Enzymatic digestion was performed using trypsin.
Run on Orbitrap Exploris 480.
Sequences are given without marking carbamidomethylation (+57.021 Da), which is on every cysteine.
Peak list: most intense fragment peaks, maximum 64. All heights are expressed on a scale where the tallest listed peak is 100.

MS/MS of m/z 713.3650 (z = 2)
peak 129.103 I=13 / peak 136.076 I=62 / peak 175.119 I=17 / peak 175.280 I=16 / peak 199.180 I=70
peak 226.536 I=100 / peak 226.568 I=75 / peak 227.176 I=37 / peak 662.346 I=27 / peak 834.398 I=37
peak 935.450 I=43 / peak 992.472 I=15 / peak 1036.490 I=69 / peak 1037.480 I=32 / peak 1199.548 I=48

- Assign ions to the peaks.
  y1 +R 175.119, y6 662.346, y8 +GD 834.398, y9 +T 935.450, y10 +T 1036.490, y11 +Y 1199.548, b2 +LL 227.176, a2 199.180, immonium Y 136.076

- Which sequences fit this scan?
  LLYTTGDTESAVR (0.99)

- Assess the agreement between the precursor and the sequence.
  The deviation from the calculated m/z of 713.3646 is +0.5 ppm.

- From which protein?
  TPPC8 C-terminal Ig-like domain-containing protein (FOMPIDRAFT_139737, S8FRP2, Fomitopsis schrenkii), residues 565 to 577.

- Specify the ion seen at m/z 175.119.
  m/z 175.119 corresponds to y1, i.e. the last residue (R), charge 1+.